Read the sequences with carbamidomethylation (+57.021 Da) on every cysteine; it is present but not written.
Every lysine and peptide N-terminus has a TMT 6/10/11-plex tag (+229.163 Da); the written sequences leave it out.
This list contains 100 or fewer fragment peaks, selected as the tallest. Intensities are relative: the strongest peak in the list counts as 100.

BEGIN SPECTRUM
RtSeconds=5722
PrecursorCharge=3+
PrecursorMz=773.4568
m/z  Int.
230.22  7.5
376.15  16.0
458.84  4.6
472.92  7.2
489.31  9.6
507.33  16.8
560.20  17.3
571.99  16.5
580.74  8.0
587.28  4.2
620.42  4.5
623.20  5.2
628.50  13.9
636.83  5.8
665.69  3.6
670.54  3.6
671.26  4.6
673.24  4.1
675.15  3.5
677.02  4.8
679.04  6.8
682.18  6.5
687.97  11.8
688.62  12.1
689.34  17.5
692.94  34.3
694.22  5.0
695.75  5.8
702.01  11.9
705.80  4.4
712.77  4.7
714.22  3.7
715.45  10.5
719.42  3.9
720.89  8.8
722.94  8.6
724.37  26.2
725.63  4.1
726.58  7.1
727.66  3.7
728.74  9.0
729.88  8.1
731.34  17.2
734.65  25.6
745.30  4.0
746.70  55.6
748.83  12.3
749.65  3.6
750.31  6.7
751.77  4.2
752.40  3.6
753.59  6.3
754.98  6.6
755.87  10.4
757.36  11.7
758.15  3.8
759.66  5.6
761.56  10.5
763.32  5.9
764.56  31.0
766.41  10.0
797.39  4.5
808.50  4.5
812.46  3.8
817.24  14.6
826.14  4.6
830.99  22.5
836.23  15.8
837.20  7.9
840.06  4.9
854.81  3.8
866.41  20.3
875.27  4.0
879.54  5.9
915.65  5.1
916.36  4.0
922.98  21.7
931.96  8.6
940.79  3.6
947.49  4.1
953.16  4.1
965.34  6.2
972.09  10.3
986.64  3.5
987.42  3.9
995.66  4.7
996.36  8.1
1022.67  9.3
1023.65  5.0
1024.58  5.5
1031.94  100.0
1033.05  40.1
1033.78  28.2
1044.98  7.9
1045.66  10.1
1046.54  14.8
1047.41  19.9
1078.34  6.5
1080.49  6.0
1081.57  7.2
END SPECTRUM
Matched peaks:
- 376.15: y1+ +K
- 489.31: y2+ +L
- 560.20: y3+ +A
- 689.34: y4+ +E
- 836.23: y5+ +F
- 965.34: y6+ +E
- 687.97: y9++ +S[Phospho]EL
- 587.28: b1+ +K
- 972.09: b10++
- 671.26: y4-H2O+
- 507.33: b3-H3PO4++
- 628.50: b5-H3PO4++
- 692.94: b6-H3PO4++
- 766.41: b7-H3PO4++
- 830.99: b8-H3PO4++
- 922.98: b10-H3PO4++
- 866.41: y10++ or b9-H3PO4++
- 837.20: y5+ 13C
Match: KKS[Phospho]ELEFEALK, probability 0.99
Formula: C92[13C]16H181N18[15N]4O30P | Monoisotopic mass: 2317.3470 Da | Precursor error: +0.7 ppm | Intensity explained: 24% | Protein match: WD repeat-containing protein 44 (Wdr44, Q6NVE8) | Residues: 262-272 | Protein's organism: Mus musculus | Measured neutral mass: 2317.349 Da | Order not shown by the fragments: S3-L5

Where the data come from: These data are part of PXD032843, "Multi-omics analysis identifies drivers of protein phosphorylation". Sample source (organism): Mus musculus. The sample: strain: Collaborative Cross strains (mixed in multiplex); material: liver; treatment: fasted 6 hours; extract: Fe-NTA phosphopeptide enrichment; multiplexed samples: male and female mice of 58 Collaborative Cross strains plus pooled reference. Digestion of the proteins employed trypsin. Precursor fragmentation: CID. Fragments were measured at unit resolution, so match them within 0.5 m/z.